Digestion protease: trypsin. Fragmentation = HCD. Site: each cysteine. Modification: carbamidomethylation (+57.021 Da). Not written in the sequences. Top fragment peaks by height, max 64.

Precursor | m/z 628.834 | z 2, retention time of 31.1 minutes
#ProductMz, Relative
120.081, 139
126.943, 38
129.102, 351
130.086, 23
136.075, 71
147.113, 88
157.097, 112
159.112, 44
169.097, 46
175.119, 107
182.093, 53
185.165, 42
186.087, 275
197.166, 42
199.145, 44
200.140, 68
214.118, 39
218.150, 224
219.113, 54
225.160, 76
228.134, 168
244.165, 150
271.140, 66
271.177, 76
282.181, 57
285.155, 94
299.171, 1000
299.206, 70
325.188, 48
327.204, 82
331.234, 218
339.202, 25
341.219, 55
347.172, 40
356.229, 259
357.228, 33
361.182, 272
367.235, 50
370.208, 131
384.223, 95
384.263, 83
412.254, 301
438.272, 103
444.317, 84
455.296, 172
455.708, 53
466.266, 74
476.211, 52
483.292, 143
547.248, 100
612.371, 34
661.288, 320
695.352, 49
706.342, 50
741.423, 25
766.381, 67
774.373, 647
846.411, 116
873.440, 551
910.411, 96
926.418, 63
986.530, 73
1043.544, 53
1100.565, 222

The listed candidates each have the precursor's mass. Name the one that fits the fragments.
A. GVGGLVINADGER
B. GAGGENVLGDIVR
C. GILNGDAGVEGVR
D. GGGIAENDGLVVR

A (GVGGLVINADGER). Matched b and y fragment ions: 15 for A, 2 for B, 1 for C and 2 for D.

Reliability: very high
Ion assignments:
175.119,y(1)
361.182,y(3)
476.211,y(4)
547.248,y(5)
661.288,y(6)
774.373,y(7)
873.440,y(8)
986.530,y(9)
1043.544,y(10)
1100.565,y(11)
157.097,b(2)
214.118,b(3)
271.140,b(4)
384.223,b(5)
483.292,b(6)
129.102,a(2)
356.229,a(5)
455.296,a(6)
228.134,int. GGL
299.171,int. INA
327.204,int. VIN